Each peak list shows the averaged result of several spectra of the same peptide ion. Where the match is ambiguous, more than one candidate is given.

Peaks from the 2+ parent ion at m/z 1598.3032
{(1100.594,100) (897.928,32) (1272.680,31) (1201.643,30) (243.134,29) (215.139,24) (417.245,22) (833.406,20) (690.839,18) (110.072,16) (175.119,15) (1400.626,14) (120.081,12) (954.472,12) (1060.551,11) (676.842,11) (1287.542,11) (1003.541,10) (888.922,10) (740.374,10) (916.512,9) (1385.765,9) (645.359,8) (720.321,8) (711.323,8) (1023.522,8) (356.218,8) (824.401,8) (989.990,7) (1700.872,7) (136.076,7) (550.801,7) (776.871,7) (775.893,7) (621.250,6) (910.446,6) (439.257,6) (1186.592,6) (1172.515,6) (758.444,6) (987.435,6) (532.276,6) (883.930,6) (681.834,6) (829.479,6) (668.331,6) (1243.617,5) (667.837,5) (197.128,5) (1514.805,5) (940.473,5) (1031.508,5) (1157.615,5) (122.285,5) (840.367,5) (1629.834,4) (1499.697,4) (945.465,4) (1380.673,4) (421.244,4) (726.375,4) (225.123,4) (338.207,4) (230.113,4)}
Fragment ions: 175.119 [y1 +R] | 417.245 [y3 +IE] | 532.276 [y4 +D] | 645.359 [y5 +L] | 758.444 [y6 +I] | 829.479 [y7 +A] | 916.512 [y8 +S] | 1003.541 [y9 +S] | 1100.594 [y10 +P] | 1201.643 [y11 +T] | 1272.680 [y12 +A] | 1385.765 [y13 +L] | 1514.805 [y14 +E] | 1629.834 [y15 +D] | 1700.872 [y16 +A] | 243.134 [b2 +EL] | 356.218 [b3 +L] | 910.446 [b8] | 1023.522 [b9 +L] | 1186.592 [b10 +Y] | 1243.617 [b11 +G] | 225.123 [b2-H2O] | 338.207 [b3-H2O] | 439.257 [b4-H2O] | 215.139 [a2] | 230.113 [internal TQ] | 110.072 [Imm-H] | 136.076 [Imm-Y]
Best candidate: ELLTQMGHLYGH(ox)VADELATPSSAILDIER
Assignment confidence: leaning
Lower-ranked matches: ELLTQM(ox)GHLYGHVADELATPSSAILDIER (doubtful)
Too few site-determining ions to place the modification firmly.

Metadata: The sample is from Escherichia coli. The fragmentation method was HCD.